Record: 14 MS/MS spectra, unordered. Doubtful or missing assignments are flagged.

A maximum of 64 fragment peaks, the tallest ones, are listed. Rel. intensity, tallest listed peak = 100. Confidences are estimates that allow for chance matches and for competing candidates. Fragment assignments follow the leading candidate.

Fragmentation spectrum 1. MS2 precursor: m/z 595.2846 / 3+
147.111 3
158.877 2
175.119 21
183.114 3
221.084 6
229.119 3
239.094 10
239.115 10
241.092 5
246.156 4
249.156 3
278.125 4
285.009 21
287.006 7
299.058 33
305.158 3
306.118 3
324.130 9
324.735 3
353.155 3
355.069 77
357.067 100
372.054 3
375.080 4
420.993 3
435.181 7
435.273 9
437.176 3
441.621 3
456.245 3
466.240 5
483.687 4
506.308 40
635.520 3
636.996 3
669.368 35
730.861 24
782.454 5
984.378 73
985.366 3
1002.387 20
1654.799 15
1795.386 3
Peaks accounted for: {"y1": 175.119, "int. DL": 229.119, "y2-NH3": 305.158, "b2-H2O": 306.118, "b2": 324.130, "b6-H2O²⁺": 435.181, "y3": 435.273, "y4": 506.308, "y5": 669.368, "y11²⁺": 730.861, "y6": 782.454, "b7-H2O": 984.378, "b7-NH3": 985.366, "b7": 1002.387, "y12": 1654.799}
Peptide call: EH[Carbamidomethyl]DRYEDLYALFR (confidence 0.65); or [Carbamidomethyl]-EHDRYEDLYALFR (confidence 0.05)

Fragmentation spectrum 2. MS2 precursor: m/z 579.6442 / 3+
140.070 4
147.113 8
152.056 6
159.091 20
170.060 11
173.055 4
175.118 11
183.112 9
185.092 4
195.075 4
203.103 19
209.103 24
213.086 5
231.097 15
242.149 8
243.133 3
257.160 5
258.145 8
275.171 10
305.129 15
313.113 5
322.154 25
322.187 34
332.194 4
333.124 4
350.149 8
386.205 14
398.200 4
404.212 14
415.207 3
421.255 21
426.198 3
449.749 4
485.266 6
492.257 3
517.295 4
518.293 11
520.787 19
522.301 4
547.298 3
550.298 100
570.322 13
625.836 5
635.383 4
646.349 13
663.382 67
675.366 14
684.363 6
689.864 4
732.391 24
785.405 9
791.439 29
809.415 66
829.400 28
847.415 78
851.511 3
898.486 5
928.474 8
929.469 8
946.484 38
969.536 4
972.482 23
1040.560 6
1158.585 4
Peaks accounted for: {"y1": 147.113, "int. N[Deamidated]G": 173.055, "b2": 209.103, "int. IQ": 242.149, "int. EI": 243.133, "y2-H2O": 257.160, "y2-NH3": 258.145, "y2": 275.171, "b3": 322.187, "b6²⁺": 332.194, "y3-H2O": 386.205, "y3": 404.212, "y8-H2O²⁺": 415.207, "b4": 421.255, "y4": 517.295, "a5": 522.301, "b5": 550.298, "a6": 635.383, "b6": 663.382, "y6": 675.366, "y7": 732.391, "b7": 791.439, "y8-H2O": 829.400, "y8": 847.415, "y9-H2O": 928.474, "y9-H2O iso1": 929.469, "y9": 946.484}
Peptide call: AHLVEIQVN[Deamidated]GGTIEQK (confidence 0.99)
Theoretical neutral mass: 1735.9105 Da

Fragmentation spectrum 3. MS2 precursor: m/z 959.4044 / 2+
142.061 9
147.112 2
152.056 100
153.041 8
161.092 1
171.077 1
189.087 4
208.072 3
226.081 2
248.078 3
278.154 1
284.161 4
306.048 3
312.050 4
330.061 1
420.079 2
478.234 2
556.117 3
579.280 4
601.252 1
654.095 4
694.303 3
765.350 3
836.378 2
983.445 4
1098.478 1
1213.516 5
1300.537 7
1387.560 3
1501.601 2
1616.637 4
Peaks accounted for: {"y1": 147.112, "a2": 161.092, "b2-H2O": 171.077, "b2": 189.087, "y2": 278.154, "b3-H2O": 284.161, "y4": 478.234, "y5": 579.280, "b6-NH3": 601.252, "y6": 694.303, "y7": 765.350, "y8": 836.378, "y9": 983.445, "y10": 1098.478, "y11": 1213.516, "y12": 1300.537, "y13": 1387.560, "y14": 1501.601, "y15": 1616.637}
Peptide call: TSIDNSSDDFAAN[Deamidated]TAEMK (confidence 0.99)
Theoretical neutral mass: 1916.7946 Da

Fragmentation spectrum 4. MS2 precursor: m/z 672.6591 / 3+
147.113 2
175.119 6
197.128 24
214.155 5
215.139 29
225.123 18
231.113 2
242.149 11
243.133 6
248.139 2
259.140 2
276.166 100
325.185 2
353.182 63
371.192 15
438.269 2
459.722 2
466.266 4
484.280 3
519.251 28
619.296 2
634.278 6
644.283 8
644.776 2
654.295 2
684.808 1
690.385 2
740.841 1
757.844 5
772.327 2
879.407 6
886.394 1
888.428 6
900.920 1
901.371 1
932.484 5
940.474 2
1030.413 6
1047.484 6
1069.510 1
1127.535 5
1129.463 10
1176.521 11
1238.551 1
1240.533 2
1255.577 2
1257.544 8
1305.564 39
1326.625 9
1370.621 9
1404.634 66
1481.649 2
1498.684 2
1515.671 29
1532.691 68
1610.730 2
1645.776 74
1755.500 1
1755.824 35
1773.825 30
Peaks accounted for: {"y1": 175.119, "int. LQ-CO": 214.155, "a2": 215.139, "b2-H2O": 225.123, "int. LQ": 242.149, "b2": 243.133, "y2-NH3": 259.140, "y2": 276.166, "b3-H2O": 353.182, "b3": 371.192, "y8²⁺": 459.722, "b4-H2O": 466.266, "b4": 484.280, "y5": 519.251, "y6": 634.278, "y11-H2O²⁺": 644.283, "y11-NH3²⁺": 644.776, "b12-NH3²⁺": 740.841, "y13-H2O²⁺": 757.844, "y9": 1047.484, "y10": 1176.521, "y11": 1305.564, "y12": 1404.634, "y13-NH3": 1515.671, "y13": 1532.691, "y14": 1645.776, "y15-H2O": 1755.824, "y15": 1773.825}
Peptide call: ELQLQVEEEQRN[Deamidated]GADTR (confidence 0.99)
Theoretical neutral mass: 2014.9556 Da

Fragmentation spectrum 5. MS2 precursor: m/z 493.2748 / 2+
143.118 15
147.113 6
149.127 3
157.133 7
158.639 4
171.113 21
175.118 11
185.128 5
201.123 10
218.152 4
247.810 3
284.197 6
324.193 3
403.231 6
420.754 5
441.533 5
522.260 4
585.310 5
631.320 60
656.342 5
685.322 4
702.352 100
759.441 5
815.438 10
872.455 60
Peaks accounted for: {"a2": 143.118, "int. LA-CO": 157.133, "b2": 171.113, "y1": 175.118, "int. LA": 185.128, "b3": 284.197, "y3": 403.231, "y5": 631.320, "y6-NH3": 685.322, "y6": 702.352, "y7": 815.438, "y8": 872.455}
Peptide call: LGLANNS[Formyl]IR (confidence 0.85)
Theoretical neutral mass: 984.5352 Da

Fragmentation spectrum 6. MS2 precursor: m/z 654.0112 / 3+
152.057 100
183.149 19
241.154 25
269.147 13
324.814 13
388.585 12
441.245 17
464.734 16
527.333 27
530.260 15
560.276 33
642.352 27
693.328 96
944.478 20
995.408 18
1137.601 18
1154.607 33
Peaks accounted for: {"a2": 241.154, "b2": 269.147, "y5": 527.333, "b4": 530.260, "y6": 642.352, "b5": 693.328, "y9": 944.478, "y11-NH3": 1137.601, "y11": 1154.607}
Peptide call: [Delta:H(2)C(2)]-ELFNYLPLSNTDAAPIR (confidence 0.40)

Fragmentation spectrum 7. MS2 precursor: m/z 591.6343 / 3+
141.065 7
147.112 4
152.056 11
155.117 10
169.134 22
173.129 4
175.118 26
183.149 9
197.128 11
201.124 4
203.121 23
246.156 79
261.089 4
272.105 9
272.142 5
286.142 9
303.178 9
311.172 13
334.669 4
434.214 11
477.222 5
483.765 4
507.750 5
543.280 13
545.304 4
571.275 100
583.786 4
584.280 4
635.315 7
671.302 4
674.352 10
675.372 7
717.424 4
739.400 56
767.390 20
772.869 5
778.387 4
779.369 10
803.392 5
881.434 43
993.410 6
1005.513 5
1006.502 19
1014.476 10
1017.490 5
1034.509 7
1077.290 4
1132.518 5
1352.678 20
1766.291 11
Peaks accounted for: {"int. PV-CO": 169.134, "y1": 175.118, "int. PV": 197.128, "y2": 246.156, "b5²⁺": 286.142, "int. PVN": 311.172, "b6²⁺": 334.669, "b4": 434.214, "a5": 543.280, "b5": 571.275, "b11²⁺": 583.786, "a7": 739.400, "b7": 767.390, "y7": 779.369, "b8": 881.434, "y9": 1006.502, "b10-NH3": 1034.509}
Peptide call: RGGYHPVNIGDVFN[Deamidated]AR (confidence 0.90)
Theoretical neutral mass: 1771.8754 Da

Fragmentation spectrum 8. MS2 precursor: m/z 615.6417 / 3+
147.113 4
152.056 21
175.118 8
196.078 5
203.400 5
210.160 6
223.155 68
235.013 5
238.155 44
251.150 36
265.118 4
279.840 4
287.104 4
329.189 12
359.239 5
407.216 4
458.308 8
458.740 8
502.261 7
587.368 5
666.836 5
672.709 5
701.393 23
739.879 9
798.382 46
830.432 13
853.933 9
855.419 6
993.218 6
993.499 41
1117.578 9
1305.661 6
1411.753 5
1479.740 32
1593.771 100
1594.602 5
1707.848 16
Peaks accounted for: {"y1": 175.118, "a2": 223.155, "b2": 251.150, "y3": 329.189, "y9²⁺": 458.740, "y10²⁺": 502.261, "y14²⁺": 739.879, "b15-NH3²⁺": 798.382, "y16²⁺": 853.933, "y15": 1593.771}
Peptide call: HIDFSLQSPYGGGRPGR selected as M+1 (confidence 0.85); or HIDFSLQ[Deamidated]SPYGGGRPGR (confidence 0.05)
Theoretical neutral mass: 1842.9125 Da

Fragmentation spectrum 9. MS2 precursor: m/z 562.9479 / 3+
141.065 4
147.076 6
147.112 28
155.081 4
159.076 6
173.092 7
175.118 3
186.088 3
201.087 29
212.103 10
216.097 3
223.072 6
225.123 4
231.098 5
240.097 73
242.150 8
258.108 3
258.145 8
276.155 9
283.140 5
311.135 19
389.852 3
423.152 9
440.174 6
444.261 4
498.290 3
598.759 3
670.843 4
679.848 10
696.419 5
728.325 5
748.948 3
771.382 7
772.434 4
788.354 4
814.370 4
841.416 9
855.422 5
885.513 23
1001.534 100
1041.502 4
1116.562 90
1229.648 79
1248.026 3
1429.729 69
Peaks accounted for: {"y1": 147.112, "int. AE-CO": 173.092, "int. AE": 201.087, "b2-H2O": 240.097, "b2": 258.108, "y2-H2O": 258.145, "y2": 276.155, "b3-H2O": 311.135, "b4-H2O": 440.174, "y11-H2O²⁺": 670.843, "y11²⁺": 679.848, "y8": 1001.534, "y9": 1116.562, "y10": 1229.648, "y12": 1429.729}
Peptide call: EQAEIN[Deamidated]DRLNNLEK (confidence 0.90)
Theoretical neutral mass: 1685.8220 Da

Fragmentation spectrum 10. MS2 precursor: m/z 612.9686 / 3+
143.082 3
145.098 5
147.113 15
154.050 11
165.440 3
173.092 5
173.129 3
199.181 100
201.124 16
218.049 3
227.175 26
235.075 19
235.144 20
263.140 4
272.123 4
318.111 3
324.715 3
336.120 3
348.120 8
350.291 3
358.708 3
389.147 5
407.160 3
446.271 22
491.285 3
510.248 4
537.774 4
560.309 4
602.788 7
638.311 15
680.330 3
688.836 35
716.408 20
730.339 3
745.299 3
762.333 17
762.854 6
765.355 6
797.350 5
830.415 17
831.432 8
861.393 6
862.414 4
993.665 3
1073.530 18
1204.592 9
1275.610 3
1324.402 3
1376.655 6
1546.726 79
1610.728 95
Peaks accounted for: {"int. TA-CO": 145.098, "y1": 147.113, "int. TA": 173.092, "int. IS-CO": 173.129, "a2": 199.181, "int. IS": 201.124, "b2": 227.175, "int. SM[Oxidation]": 235.075, "int. DGV": 272.123, "int. SM[Oxidation]T-H2O": 318.111, "int. SM[Oxidation]T": 336.120, "y6²⁺": 358.708, "int. SM[Oxidation]TA": 407.160, "y4": 560.309, "y10²⁺": 602.788, "y11²⁺": 638.311, "y12-NH3²⁺": 680.330, "y12²⁺": 688.836, "y6": 716.408, "y14-NH3²⁺": 797.350, "y15-CH4SO²⁺": 830.415, "y7": 831.432, "b8-NH3": 861.393, "y15²⁺": 862.414, "y9": 1073.530, "y10": 1204.592, "y11": 1275.610, "y12": 1376.655, "y14-CH4SO": 1546.726, "y14": 1610.728}
Peptide call: IISM[Oxidation]TAMNQDGVRQEK (confidence 0.99)
Theoretical neutral mass: 1835.8870 Da

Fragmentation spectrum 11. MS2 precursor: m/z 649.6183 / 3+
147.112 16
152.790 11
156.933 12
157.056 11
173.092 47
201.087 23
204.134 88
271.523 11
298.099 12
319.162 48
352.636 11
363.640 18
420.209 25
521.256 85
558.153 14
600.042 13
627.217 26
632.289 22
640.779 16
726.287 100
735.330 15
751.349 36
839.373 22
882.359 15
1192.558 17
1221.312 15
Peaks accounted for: {"y1": 147.112, "a2": 173.092, "b2": 201.087, "y2": 204.134, "int. C[Carbamidomethyl]H": 298.099, "y3": 319.162, "y4": 420.209, "y5": 521.256, "b5": 627.217, "y6-H2O": 632.289, "b6": 726.287, "y7": 751.349, "b7": 839.373}
Peptide call: AEEC[Carbamidomethyl]HVLENNTETTN[Deamidated]GK (confidence 0.99)
Theoretical neutral mass: 1945.8323 Da

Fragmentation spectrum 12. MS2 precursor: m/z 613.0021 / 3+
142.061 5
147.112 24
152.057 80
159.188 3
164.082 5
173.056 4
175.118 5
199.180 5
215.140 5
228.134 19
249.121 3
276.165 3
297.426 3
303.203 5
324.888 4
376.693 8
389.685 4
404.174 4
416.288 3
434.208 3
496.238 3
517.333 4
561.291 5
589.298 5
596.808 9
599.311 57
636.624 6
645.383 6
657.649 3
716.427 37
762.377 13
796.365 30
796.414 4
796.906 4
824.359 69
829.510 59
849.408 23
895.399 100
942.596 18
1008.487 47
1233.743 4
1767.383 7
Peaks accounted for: {"y1": 147.112, "b2": 173.056, "int. TL": 215.140, "y3": 303.203, "b7-NH3²⁺": 404.174, "y4": 416.288, "b9-NH3²⁺": 496.238, "y5": 517.333, "b10²⁺": 561.291, "b11²⁺": 596.808, "y6": 645.383, "y7": 716.427, "a7": 796.365, "b15²⁺": 796.414, "b7": 824.359, "y8": 829.510, "b8": 895.399, "y9": 942.596, "b9": 1008.487}
Peptide call: N[Deamidated]GQTREHALLAQTLGVK (confidence 0.95)
Theoretical neutral mass: 1835.9854 Da

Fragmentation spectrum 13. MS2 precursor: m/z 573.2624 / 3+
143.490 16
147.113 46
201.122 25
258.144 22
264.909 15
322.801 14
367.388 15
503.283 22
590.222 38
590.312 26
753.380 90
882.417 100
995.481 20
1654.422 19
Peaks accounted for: {"y1": 147.113, "y2-NH3": 258.144, "y4": 503.283, "b6": 590.222, "y5": 590.312, "y6": 753.380, "y7": 882.417}
Peptide call: N[Deamidated]GSC[Carbamidomethyl]VAFVEYSDLQK (confidence 0.90)
Theoretical neutral mass: 1716.7665 Da

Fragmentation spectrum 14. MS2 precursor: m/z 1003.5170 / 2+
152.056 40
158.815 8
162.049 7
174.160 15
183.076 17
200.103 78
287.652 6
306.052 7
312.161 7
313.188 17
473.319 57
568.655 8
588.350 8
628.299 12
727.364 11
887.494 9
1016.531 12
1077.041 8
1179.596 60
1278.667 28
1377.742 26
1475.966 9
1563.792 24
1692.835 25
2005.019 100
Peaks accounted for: {"b2-NH3": 183.076, "b2": 200.103, "b3": 313.188, "y4": 473.319, "y5": 588.350, "b6": 628.299, "b7": 727.364, "y8": 887.494, "y9": 1016.531, "y10": 1179.596, "y11": 1278.667, "y12": 1377.742, "y14": 1563.792, "y15": 1692.835, "precursor": 2005.019}
Peptide call: AQIEGEVVYEELGN[Deamidated]GRLK selected as M+1 (confidence 0.75)

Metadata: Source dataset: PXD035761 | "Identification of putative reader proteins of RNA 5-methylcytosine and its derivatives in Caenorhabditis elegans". Species sampled: Caenorhabditis elegans. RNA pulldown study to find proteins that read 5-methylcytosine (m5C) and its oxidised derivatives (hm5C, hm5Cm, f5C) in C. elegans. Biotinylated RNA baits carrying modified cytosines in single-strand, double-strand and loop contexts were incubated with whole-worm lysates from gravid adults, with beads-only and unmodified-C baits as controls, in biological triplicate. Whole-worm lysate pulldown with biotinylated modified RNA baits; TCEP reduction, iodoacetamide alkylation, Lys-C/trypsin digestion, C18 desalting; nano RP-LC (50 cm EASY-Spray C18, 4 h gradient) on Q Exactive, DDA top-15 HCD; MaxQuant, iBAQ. The peptides come from proteins digested with trypsin. Note that the instrument was Q Exactive. Fragments with a clear isotope pattern were recalculated as singly charged ions.